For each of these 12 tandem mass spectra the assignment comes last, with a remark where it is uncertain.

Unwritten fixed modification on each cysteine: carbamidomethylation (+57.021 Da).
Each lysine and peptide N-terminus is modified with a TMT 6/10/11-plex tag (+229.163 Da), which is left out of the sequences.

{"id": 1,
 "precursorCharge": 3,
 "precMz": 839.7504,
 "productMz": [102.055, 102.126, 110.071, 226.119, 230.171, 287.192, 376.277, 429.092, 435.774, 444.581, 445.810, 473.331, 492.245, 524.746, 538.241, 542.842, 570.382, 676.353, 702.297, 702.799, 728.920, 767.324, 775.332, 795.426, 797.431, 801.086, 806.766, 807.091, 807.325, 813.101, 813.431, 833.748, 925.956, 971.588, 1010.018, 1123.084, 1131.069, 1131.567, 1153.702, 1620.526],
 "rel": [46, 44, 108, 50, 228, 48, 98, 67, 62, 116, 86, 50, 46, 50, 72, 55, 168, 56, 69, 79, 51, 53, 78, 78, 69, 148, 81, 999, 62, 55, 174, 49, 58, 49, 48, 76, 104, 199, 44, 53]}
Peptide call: GGGTSSGGSSSTNS[+79.9663]LTGSRPPK - very weak, 35% or GGGTSSGGS[+79.9663]SSTNSLTGSRPPK - very weak, 15% or GGGTSSGGSS[+79.9663]STNSLTGSRPPK - very weak, 10% or GGGTSSGGSSS[+79.9663]TNSLTGSRPPK - very weak, 10%
Same sequence; the site is what is uncertain.
Precursor neutral mass: 2516.229 Da
Annotated peaks, taking the likeliest candidate: cleaved tag at 230.171 | b1 at 287.192 | y1 at 376.277 | y6++ at 435.774 | y2 at 473.331 | y8++ at 542.842 | y3 at 570.382 | b6 at 676.353 | precursor-H3PO4+++ at 807.091 | precursor-H2O+++ at 833.748 | y7 at 971.588 | y19-H3PO4++ at 1010.018 | y9-H3PO4 at 1153.702

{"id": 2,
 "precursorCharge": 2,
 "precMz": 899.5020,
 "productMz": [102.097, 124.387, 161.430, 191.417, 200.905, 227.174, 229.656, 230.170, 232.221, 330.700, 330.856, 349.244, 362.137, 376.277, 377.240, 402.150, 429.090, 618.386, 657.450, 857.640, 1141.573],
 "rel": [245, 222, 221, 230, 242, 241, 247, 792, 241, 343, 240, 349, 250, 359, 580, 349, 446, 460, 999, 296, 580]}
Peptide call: FLQCFTDPLAK - strong, 90%
Modified residues: only the fixed ones; Explained intensity: 52%; Bond coverage: 4 of 10; Precursor neutral mass: 1796.989 Da; Residues the ladder does not order: L2-Q3, C4-D7, P8-A10
Annotated peaks: cleaved tag at 230.170 | a1 at 349.244 | y1 at 376.277 | b1 at 377.240 | b3 at 618.386 | y4 at 657.450 | b7 at 1141.573

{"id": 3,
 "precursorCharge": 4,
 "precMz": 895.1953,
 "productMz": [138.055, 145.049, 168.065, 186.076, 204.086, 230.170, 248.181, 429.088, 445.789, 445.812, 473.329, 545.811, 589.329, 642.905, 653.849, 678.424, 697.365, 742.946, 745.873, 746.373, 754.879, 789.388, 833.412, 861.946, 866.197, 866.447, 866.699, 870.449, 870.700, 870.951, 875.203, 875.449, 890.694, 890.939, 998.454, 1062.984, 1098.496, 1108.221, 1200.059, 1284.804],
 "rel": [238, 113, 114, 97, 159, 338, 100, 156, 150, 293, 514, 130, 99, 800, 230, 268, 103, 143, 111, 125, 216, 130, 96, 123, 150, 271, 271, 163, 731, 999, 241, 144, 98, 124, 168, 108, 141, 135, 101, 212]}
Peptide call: KAESSESESDS[+79.9663]SSEDEAPQTQKPK - weak, 60% or KAESSESESDSSS[+79.9663]EDEAPQTQKPK - very weak, 15% or KAESSESESDSS[+79.9663]SEDEAPQTQKPK - very weak, 10%
Same sequence; the site is what is uncertain.
Protein's organism: Rattus norvegicus; Precursor neutral mass: 3576.752 Da
Annotated peaks, taking the likeliest candidate: cleaved tag at 230.170 | y2 at 473.329 | b6++ at 545.811 | b7++ at 589.329 | y7++ at 642.905 | b8++ at 653.849 | y8++ at 678.424 | b9++ at 697.365 | y9++ at 742.946 | b10-H2O++ at 745.873 | b10-H2O++ 13C at 746.373 | b10++ at 754.879 | b11-H3PO4++ at 789.388 | precursor-H3PO4++++ at 870.700 | precursor-H3PO4++++ 13C at 870.951 | precursor-H2O++++ at 890.694 | precursor-NH3++++ at 890.939 | b15-H3PO4++ at 998.454 | b16-H3PO4++ at 1062.984 | b17-H3PO4++ at 1098.496 | y7 at 1284.804

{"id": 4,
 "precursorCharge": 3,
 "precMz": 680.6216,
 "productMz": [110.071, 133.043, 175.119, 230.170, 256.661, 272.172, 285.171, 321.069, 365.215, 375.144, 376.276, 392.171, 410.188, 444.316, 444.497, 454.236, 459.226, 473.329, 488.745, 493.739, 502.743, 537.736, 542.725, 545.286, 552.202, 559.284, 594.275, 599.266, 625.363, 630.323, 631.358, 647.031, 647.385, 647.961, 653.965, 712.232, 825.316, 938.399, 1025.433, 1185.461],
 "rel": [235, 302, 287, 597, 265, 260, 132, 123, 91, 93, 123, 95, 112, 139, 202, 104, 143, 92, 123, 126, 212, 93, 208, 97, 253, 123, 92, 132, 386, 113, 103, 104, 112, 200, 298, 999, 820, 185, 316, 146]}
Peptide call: RGS[+79.9663]GSTCSLLCCCGR - very strong, 98%
Modified residues: phosphorylation on S3; Explained intensity: 65%; Bond coverage: 8 of 14; Protein's organism: Rattus norvegicus; Precursor neutral mass: 2038.843 Da; Residues the ladder does not order: R1-T6, C13-G14
Annotated peaks: immonium C(cam) at 133.043 | y1 at 175.119 | cleaved tag at 230.170 | b3-H3PO4++ at 256.661 | b4-H3PO4++ at 285.171 | CC internal at 321.069 | y3-NH3 at 375.144 | y3 at 392.171 | b7-H3PO4++ at 459.226 | b8-H3PO4++ at 502.743 | b8-H2O++ at 542.725 | y4 at 552.202 | b9-H3PO4++ at 559.284 | b9-H2O++ at 599.266 | precursor-H3PO4+++ at 647.961 | y5 at 712.232 | y6 at 825.316 | y7 at 938.399 | y8 at 1025.433 | y9 at 1185.461

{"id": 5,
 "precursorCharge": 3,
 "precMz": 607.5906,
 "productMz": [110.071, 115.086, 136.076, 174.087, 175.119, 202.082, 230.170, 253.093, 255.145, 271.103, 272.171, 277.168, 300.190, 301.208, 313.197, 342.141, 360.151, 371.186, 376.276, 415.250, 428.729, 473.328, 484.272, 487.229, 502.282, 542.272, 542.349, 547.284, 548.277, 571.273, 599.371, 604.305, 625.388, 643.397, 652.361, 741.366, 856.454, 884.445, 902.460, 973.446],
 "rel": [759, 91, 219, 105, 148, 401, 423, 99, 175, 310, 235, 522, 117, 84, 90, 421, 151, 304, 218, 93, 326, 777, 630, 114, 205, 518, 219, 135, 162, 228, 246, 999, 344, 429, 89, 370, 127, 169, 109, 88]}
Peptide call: AGGS[+79.9663]PAS[+79.9663]YHGSTSPR - very strong, 99%
Modified residues: phosphorylation on S4 and phosphorylation on S7; Explained intensity: 45%; Bond coverage: 7 of 14; Protein's organism: Rattus norvegicus; Precursor neutral mass: 1819.750 Da; Residues the ladder does not order: S4-Y8, S11-S13
Annotated peaks: immonium H at 110.071 | immonium Y at 136.076 | y1 at 175.119 | cleaved tag at 230.170 | y2-NH3 at 255.145 | y2 at 272.171 | b1 at 301.208 | y7++ at 371.186 | b3 at 415.250 | b4-H3PO4 at 484.272 | y9-H3PO4++ at 487.229 | y5 at 547.284 | y11-H3PO4++ at 571.273 | y6 at 604.305 | b6-H3PO4 at 652.361 | y7 at 741.366 | y9-H3PO4 at 973.446

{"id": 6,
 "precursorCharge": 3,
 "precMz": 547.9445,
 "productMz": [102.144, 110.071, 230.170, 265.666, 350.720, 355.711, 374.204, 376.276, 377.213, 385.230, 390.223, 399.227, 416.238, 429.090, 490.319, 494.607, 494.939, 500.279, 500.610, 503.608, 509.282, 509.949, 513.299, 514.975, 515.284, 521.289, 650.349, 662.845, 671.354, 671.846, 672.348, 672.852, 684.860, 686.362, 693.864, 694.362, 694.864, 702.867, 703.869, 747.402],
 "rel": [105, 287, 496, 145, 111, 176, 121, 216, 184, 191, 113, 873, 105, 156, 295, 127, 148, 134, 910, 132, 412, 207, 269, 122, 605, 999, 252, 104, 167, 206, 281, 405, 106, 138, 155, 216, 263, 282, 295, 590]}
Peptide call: GSRPTS[+79.9663]PCNK - weak, 50% or GSRPT[+79.9663]SPCNK - weak, 45%
Same sequence; the site is what is uncertain.
Protein's organism: Rattus norvegicus; Precursor neutral mass: 1640.812 Da
Annotated peaks, taking the likeliest candidate: cleaved tag at 230.170 | b3++ at 265.666 | b5-H2O++ at 355.711 | y4++ at 374.204 | y1 at 376.276 | b6-H3PO4++ at 399.227 | y2 at 490.319 | b3-NH3 at 513.299 | precursor-H3PO4+++ at 515.284 | y3 at 650.349 | y4 at 747.402

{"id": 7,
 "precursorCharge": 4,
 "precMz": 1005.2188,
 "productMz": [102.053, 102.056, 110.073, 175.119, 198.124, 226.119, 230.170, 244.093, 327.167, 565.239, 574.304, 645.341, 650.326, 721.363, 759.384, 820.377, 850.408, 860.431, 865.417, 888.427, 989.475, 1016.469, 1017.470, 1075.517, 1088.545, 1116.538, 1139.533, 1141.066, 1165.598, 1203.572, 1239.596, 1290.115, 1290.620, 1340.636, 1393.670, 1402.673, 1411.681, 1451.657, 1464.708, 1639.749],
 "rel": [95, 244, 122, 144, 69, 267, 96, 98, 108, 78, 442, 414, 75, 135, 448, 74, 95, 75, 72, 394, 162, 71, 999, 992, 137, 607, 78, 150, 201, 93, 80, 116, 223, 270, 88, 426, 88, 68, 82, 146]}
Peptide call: AGTDANEEVPQTSLSSARPGT[+79.9663]PSDHQPQEAAQFER - moderate, 65% or AGTDANEEVPQTS[+79.9663]LSSARPGTPSDHQPQEAAQFER - very weak, 10% or AGTDANEEVPQTSLSS[+79.9663]ARPGTPSDHQPQEAAQFER - very weak, 10% or AGTDANEEVPQTSLS[+79.9663]SARPGTPSDHQPQEAAQFER - very weak, 10%
Same sequence; the site is what is uncertain.
Protein's organism: Rattus norvegicus; Precursor neutral mass: 4016.846 Da
Annotated peaks, taking the likeliest candidate: immonium E at 102.056 | immonium H at 110.073 | y1 at 175.119 | y3++ at 226.119 | cleaved tag at 230.170 | NE internal at 244.093 | PQT internal at 327.167 | PSDHQ internal at 565.239 | b4 at 574.304 | b5 at 645.341 | y5 at 650.326 | y6 at 721.363 | b6 at 759.384 | y14++ at 820.377 | y7 at 850.408 | a7 at 860.431 | b7 at 888.427 | a8 at 989.475 | b8 at 1017.470 | y9 at 1075.517 | a9 at 1088.545 | b9 at 1116.538 | y21-H3PO4++ at 1139.533 | b21-H3PO4++ at 1141.066 | y10 at 1203.572 | y23-H3PO4++ at 1239.596 | y24-H3PO4++ at 1290.115 | b24-H3PO4++ at 1290.620 | y11 at 1340.636 | y26-H3PO4++ at 1402.673 | y26++ at 1451.657 | y14 at 1639.749

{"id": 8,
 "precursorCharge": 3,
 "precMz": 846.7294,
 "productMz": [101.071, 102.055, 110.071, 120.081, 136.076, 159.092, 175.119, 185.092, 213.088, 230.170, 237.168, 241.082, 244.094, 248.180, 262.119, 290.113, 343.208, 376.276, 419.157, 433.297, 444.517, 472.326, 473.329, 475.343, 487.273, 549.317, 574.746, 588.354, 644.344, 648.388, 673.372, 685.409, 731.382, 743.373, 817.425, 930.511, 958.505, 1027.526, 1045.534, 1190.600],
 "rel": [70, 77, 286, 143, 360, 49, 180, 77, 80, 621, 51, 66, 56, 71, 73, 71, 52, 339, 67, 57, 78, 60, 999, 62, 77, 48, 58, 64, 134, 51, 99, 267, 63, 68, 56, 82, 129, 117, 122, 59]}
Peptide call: GLEDSNISYGSY[+79.9663]EEPDPK - weak, 40% or GLEDSNISYGS[+79.9663]YEEPDPK - very weak, 35% or GLEDSNISY[+79.9663]GSYEEPDPK - very weak, 15%
Same sequence; the site is what is uncertain.
Precursor neutral mass: 2537.166 Da
Annotated peaks, taking the likeliest candidate: immonium E at 102.055 | immonium Y at 136.076 | PD-CO internal at 185.092 | PD internal at 213.088 | cleaved tag at 230.170 | y2++ at 237.168 | y4++ at 343.208 | y1 at 376.276 | y2 at 473.329 | y3 at 588.354 | b4 at 644.344 | y4 at 685.409 | b5 at 731.382 | a7 at 930.511 | b7 at 958.505 | b8-H2O at 1027.526 | b8 at 1045.534 | b9-H2O at 1190.600

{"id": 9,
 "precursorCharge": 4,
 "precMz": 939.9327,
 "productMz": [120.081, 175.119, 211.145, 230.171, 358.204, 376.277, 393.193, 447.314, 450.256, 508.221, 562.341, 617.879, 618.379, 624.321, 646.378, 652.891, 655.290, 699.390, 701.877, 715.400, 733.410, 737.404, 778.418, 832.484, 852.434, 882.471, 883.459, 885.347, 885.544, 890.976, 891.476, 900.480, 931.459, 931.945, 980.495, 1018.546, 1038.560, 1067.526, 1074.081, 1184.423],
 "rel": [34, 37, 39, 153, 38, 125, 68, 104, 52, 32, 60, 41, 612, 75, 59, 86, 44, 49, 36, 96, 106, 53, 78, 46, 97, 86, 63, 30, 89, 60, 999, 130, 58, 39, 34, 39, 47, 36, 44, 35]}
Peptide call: GYSSLDQSPDEKPLVALDTDS[+79.9663]DDDFDMSR - moderate, 75% or GYSSLDQSPDEKPLVALDT[+79.9663]DSDDDFDMSR - very weak, 10%
Same sequence; the site is what is uncertain.
Protein's organism: Rattus norvegicus; Precursor neutral mass: 3755.702 Da
Annotated peaks, taking the likeliest candidate: immonium F at 120.081 | y1 at 175.119 | cleaved tag at 230.171 | y3 at 393.193 | b2 at 450.256 | y4 at 508.221 | b4 at 624.321 | y5 at 655.290 | b5 at 737.404 | b6 at 852.434 | b12++ at 883.459 | y7 at 885.347 | b7 at 980.495 | b8 at 1067.526 | y10-H3PO4 at 1184.423

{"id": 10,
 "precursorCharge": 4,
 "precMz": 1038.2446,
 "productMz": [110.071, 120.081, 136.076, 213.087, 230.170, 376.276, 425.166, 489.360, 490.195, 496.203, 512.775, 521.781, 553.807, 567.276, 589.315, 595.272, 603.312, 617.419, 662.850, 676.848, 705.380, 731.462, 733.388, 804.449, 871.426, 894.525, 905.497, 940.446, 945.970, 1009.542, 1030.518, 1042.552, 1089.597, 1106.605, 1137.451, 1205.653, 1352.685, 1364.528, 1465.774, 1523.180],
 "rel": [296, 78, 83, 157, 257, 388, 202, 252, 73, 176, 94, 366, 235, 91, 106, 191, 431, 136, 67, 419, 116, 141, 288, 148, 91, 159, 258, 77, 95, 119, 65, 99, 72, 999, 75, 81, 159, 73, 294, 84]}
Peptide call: GTSVMVTHYFLPPDDAVQS[+79.9663]DDDSGTVPDYNQLK - weak, 45% or GTSVMVTHYFLPPDDAVQSDDDS[+79.9663]GTVPDYNQLK - weak, 40% or GTSVMVTHYFLPPDDAVQSDDDSGT[+79.9663]VPDYNQLK - very weak, 15%
Same sequence; the site is what is uncertain.
Protein's organism: Rattus norvegicus; Precursor neutral mass: 4148.949 Da
Annotated peaks, taking the likeliest candidate: immonium H at 110.071 | immonium F at 120.081 | immonium Y at 136.076 | PD internal at 213.087 | cleaved tag at 230.170 | y1 at 376.276 | PPDD internal at 425.166 | y2 at 489.360 | PDYN internal at 490.195 | PPDDA internal at 496.203 | b8-H2O++ at 512.775 | b8++ at 521.781 | y7++ at 553.807 | PPDDAV internal at 595.272 | b9++ at 603.312 | y3 at 617.419 | b10++ at 676.848 | b5 at 705.380 | y4 at 731.462 | b11++ at 733.388 | b6 at 804.449 | y5 at 894.525 | b7 at 905.497 | b17++ at 1030.518 | b8 at 1042.552 | y7 at 1106.605 | b10 at 1352.685 | b11 at 1465.774

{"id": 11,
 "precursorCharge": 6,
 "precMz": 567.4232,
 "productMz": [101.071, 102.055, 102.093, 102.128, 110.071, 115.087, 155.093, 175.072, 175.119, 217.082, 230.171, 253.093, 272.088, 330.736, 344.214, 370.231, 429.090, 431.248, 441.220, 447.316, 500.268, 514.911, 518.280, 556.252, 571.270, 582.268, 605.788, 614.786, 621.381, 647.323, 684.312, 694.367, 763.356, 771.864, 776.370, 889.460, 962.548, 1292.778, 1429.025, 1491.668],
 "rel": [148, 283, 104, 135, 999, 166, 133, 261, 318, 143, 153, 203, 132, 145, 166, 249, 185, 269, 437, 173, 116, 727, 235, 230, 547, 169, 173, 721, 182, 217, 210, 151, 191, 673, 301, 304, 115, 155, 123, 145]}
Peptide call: GGSSEELHDSPQDSSDPARPGNEHQDHER - very strong, 99%
Modified residues: only the fixed ones; Explained intensity: 78%; Bond coverage: 14 of 28; Precursor neutral mass: 3398.496 Da; Residues the ladder does not order: G1-G2, H8-D9, P11-S14, S15-D16, P17-H24, H27-E28
Annotated peaks: immonium Q at 101.071 | immonium E at 102.055 | immonium H at 110.071 | SS internal at 175.072 | y1 at 175.119 | SE internal at 217.082 | cleaved tag at 230.171 | HD internal at 253.093 | b2 at 344.214 | b3 at 431.248 | y3 at 441.220 | b4-H2O at 500.268 | y13+++ at 514.911 | b4 at 518.280 | y4 at 556.252 | b9++ at 571.270 | y15+++ at 582.268 | b10-H2O++ at 605.788 | b10++ at 614.786 | b5 at 647.323 | y5 at 684.312 | y13-NH3++ at 763.356 | y13++ at 771.864 | b6 at 776.370 | b7 at 889.460

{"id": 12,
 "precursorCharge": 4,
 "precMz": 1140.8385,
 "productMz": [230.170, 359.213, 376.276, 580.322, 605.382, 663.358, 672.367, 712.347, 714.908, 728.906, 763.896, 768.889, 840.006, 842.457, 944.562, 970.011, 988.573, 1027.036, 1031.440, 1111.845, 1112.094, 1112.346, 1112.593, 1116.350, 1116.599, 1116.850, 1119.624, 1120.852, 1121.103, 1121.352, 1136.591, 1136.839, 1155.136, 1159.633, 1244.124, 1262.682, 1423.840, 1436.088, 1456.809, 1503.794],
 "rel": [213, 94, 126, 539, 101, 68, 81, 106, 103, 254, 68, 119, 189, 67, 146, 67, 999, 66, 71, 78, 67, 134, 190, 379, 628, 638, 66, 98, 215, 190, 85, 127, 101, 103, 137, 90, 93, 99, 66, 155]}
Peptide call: ETESGKS[+79.9663]PSLPEQQNTAFDPAEVRPAPTLPIETQK - moderate, 75% or ET[+79.9663]ESGKSPSLPEQQNTAFDPAEVRPAPTLPIETQK - very weak, 5% or ETES[+79.9663]GKSPSLPEQQNTAFDPAEVRPAPTLPIETQK - very weak, 5%
Same sequence; the site is what is uncertain.
Protein's organism: Rattus norvegicus; Precursor neutral mass: 4559.325 Da
Annotated peaks, taking the likeliest candidate: cleaved tag at 230.170 | b1 at 359.213 | y1 at 376.276 | b7-H3PO4++ at 580.322 | y3 at 605.382 | b9-H3PO4++ at 672.367 | b9-H2O++ at 712.347 | b10-H3PO4++ at 728.906 | b10-H2O++ at 768.889 | y13++ at 840.006 | y6 at 944.562 | b14-H3PO4++ at 970.011 | y16++ at 988.573 | b15-H3PO4++ at 1027.036 | precursor-H3PO4++++ at 1116.350 | precursor-H3PO4++++ 13C at 1116.599 | precursor-H3PO4++++ 13C2 at 1116.850 | y18++ at 1119.624 | precursor-NH3++++ at 1136.591 | precursor-NH3++++ 13C at 1136.839 | y19++ at 1155.136 | b7-H3PO4 at 1159.633 | b19-H3PO4++ at 1244.124 | y21++ at 1262.682 | y11 at 1423.840 | b10-H3PO4 at 1456.809 | y25++ at 1503.794

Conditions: The biological material was derived from Rattus norvegicus. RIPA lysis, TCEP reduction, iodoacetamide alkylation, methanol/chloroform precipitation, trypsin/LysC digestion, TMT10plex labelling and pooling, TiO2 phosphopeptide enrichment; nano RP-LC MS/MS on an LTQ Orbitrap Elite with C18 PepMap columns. Digestion enzyme: trypsin. The spectra were recorded on LTQ Orbitrap Elite.